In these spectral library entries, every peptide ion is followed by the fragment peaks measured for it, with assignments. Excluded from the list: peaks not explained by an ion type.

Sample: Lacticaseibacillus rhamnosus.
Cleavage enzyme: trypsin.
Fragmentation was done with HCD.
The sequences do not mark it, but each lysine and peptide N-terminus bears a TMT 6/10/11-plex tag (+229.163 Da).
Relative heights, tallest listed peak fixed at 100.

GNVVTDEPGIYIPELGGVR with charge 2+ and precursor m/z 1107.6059
175.119 [22](y1) 230.170 [27](tag ion)
287.191 [7](b1) 388.231 [10](y4)
401.235 [34](b2) 472.309 [45](a3)
500.304 [60](b3) 501.314 [42](y5)
571.380 [14](a4) 599.372 [57](b4)
727.409 [55](y7) 815.446 [100](b6)
916.491 [12](a7) 944.490 [39](b7)
1003.561 [15](y9) 1173.663 [15](y11)
1211.648 [17](b10) 1270.718 [85](y12)
1374.714 [18](b11) 1381.759 [10](y13-H2O)
1399.761 [40](y13) 1615.842 [34](y15)
1714.891 [21](y16) 1715.899 [26](y16 13C)
Match probability: 99%

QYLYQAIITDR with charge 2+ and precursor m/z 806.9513
175.119 [100](y1) 230.171 [89](tag ion)
330.234 [26](a1) 358.230 [67](b1)
487.254 [42](y4-NH3) 521.292 [36](b2)
634.377 [29](b3) 797.437 [26](b4)
798.438 [42](prec-NH3++) 816.464 [17](y7)
979.519 [29](y8) 996.537 [50](b6)
1092.606 [32](y9) 1109.627 [22](b7)
1255.671 [39](y10)
Match probability: 99%

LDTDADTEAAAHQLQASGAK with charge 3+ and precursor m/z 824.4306
110.071 [100](imm H) 209.103 [8](internal AH)
230.170 [28](tag ion) 242.150 [5](internal QL)
266.125 [23](internal HQ) 272.124 [4](internal EAA)
315.259 [6](a1) 337.162 [8](internal AHQ)
343.254 [6](b1) 376.276 [21](y1)
379.210 [4](internal HQL) 447.314 [11](y2)
458.280 [26](b2) 504.335 [33](y3)
507.304 [6](y8-H2O++) 559.325 [5](b3)
584.835 [35](y9++) 591.367 [65](y4)
620.354 [4](y10++) 655.875 [5](y11++)
662.404 [65](y5) 674.358 [17](b4)
691.391 [7](y12++) 720.844 [34](b12++)
745.396 [10](b5) 772.445 [4](y6-H2O)
773.436 [14](y6-NH3) 776.367 [5](b13-NH3++)
784.873 [75](b13++) 790.462 [65](y6)
806.438 [9](y14++) 818.431 [8](prec-H2O+++)
818.756 [30](prec-NH3+++) 819.089 [51](prec-NH3+++ 13C)
832.403 [4](b14-H2O++) 832.907 [5](b14-NH3++)
841.414 [23](b14++) 841.916 [30](b14++ 13C)
860.420 [31](b6) 903.546 [85](y7)
905.443 [11](b15++) 905.943 [23](b15++ 13C)
940.965 [11](b16++) 943.459 [7](b7-H2O)
961.469 [10](b7) 1014.581 [15](y8-NH3)
1031.604 [42](y8) 1090.503 [19](b8)
1161.550 [26](b9) 1168.661 [17](y9)
1232.585 [39](b10) 1303.622 [68](b11)
Match probability: 99%

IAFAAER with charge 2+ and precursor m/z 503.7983
112.087 [7](imm R-NH3) 120.081 [5](imm F)
158.092 [17](y1-NH3) 175.119 [100](y1)
230.170 [70](tag ion) 287.134 [12](y2-NH3)
290.148 [4](internal AFA) 304.162 [4](y2)
315.260 [19](a1) 343.254 [25](b1)
358.172 [4](y3-NH3) 375.196 [3](y3)
414.292 [21](b2) 429.211 [4](y4-NH3)
446.236 [5](y4) 494.793 [7](prec-H2O++)
533.366 [6](a3) 561.359 [34](b3)
593.304 [7](y5) 632.397 [43](b4)
664.344 [33](y6) 675.439 [4](a5)
703.435 [41](b5) 804.482 [6](a6)
832.479 [21](b6)
Match probability: 99%

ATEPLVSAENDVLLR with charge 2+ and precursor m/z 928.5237
175.119 [55](y1) 230.170 [81](tag ion)
273.213 [34](a1) 301.208 [48](b1)
384.261 [9](y3-NH3) 401.287 [14](y3)
402.255 [40](b2) 500.356 [56](y4)
503.303 [38](a3) 531.297 [100](b3)
713.443 [12](a5) 729.424 [12](y6)
741.437 [32](b5) 840.506 [55](b6)
858.461 [15](y7) 919.517 [25](prec-H2O++)
920.018 [48](prec-NH3++) 1016.538 [34](y9)
1228.692 [12](y11) 1325.739 [84](y12)
1356.685 [27](b11) 1555.830 [34](y14)
Match probability: 99%